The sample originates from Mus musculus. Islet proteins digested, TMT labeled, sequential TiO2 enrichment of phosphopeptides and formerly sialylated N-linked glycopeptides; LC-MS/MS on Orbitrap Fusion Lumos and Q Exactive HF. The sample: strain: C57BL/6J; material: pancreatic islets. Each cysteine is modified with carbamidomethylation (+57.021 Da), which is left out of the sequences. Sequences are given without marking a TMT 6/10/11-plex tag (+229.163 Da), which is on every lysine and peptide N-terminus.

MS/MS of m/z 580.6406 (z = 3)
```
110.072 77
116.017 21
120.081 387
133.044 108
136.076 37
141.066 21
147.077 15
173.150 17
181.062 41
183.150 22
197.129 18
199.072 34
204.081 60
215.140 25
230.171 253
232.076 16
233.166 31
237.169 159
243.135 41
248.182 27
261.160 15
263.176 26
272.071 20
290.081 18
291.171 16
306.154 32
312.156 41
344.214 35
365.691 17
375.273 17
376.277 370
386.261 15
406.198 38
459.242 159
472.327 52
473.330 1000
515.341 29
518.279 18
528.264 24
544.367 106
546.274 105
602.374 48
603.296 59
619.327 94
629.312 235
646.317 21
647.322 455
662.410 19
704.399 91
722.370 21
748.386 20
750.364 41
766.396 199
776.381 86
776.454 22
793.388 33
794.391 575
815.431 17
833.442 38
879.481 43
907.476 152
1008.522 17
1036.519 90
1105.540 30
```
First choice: NN(deam)STFLECAPK (confidence 85%) or N(deam)NSTFLECAPK (confidence 10%)
Modifications: deamidation on N2 | Monoisotopic mass: 1738.8966 Da | From protein: Semaphorin-3C (Sema3c, Q62181) | Precursor neutral mass: 1738.900 Da
Assignments, taking the likeliest candidate: 473.330: y2+; 794.391: b5+; 647.322: b4+; 120.081: F immonium; 376.277: y1+; 230.171: tag ion; 629.312: b4-H2O+; 766.396: a5+; 237.169: y2++; 459.242: b2+; 907.476: b6+; 133.044: C(cam) immonium; 544.367: y3+; 546.274: b3+; 619.327: a4+; 704.399: y4+; 1036.519: b7+; 776.381: b5-H2O+; 204.081: internal-CA-CO; 879.481: a6+; 243.135: internal-LE; 833.442: y5+; 344.214: b1+; 233.166: internal-FL-CO; 215.140: internal-LE-CO; 528.264: b3-H2O+; 272.071: internal-EC-H2O; 518.279: a3+; 290.081: internal-EC; 1008.522: a7+; 815.431: y5-H2O+; 232.076: internal-CA; 261.160: internal-FL